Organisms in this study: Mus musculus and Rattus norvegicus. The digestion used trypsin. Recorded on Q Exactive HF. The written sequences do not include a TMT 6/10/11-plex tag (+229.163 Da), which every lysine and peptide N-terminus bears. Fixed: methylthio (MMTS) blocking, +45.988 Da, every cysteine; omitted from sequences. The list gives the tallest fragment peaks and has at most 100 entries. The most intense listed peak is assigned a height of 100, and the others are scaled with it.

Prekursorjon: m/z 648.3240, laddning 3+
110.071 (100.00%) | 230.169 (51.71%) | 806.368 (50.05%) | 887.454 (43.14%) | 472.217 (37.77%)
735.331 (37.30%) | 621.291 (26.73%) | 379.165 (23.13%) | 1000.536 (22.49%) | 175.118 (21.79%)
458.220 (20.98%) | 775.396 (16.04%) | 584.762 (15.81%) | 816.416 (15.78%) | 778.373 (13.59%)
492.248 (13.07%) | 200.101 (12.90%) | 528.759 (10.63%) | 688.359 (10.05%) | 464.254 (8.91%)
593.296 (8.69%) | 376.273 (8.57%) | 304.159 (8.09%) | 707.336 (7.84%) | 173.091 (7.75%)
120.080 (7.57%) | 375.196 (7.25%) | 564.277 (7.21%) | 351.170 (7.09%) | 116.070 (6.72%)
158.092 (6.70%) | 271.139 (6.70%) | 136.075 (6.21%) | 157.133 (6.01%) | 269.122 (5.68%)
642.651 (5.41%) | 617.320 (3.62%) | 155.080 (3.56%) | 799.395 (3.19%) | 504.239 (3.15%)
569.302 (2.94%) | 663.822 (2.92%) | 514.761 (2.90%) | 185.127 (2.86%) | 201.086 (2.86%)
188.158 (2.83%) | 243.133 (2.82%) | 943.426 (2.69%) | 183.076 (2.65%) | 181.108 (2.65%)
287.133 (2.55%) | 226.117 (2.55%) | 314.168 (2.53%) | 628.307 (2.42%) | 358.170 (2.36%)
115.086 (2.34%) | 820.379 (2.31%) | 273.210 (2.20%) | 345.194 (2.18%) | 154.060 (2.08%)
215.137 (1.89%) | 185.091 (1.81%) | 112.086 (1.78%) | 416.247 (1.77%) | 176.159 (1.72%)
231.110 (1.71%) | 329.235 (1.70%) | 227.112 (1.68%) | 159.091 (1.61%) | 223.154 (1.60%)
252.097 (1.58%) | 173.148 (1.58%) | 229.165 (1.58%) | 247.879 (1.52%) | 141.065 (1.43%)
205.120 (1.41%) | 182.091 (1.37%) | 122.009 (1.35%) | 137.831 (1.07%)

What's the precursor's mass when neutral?
1941.950 Da, i.e. (m/z − 1.00728) × 3.

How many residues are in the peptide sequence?
Residue count: 15.

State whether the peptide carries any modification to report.
The answer is no.

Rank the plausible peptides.
CLENAHLAQALEAER, 0.99

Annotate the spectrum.
110.071 imm(H), 112.086 imm(R-17), 157.133 LA-28 internal, 158.092 y1-17, 173.091 EA-28 internal, 175.118 y1, 183.076 EA-18 internal, 185.127 LA internal, 200.101 AQ internal, 201.086 EA internal, 215.137 LE-28 internal, 230.169 tag ion, 243.133 LE internal, 271.139 AQA internal, 287.133 y2-17, 304.159 y2, 314.168 ALE internal, 351.170 a1, 358.170 y3-17, 375.196 y3, 379.165 b1, 464.254 a2, 472.217 b6^2, 492.248 b2, 504.239 y4, 528.759 b7^2, 564.277 b8^2, 569.302 y10^2, 593.296 a3, 617.320 y5, 621.291 b3, 628.307 b9^2, 642.651 p-17^3, 663.822 b10^2, 688.359 y6, 707.336 a4, 735.331 b4, 778.373 a5, 799.395 y7-17, 806.368 b5, 816.416 y7, 887.454 y8, 943.426 b6, 1000.536 y9

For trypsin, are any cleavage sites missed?
No missed sites.

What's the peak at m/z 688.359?
The signal at m/z 688.359 corresponds to y6, namely the last 6 residues (ALEAER), charge 1+.

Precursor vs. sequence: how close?
Calculation gives m/z 648.3274, hence an error of -5.2 ppm.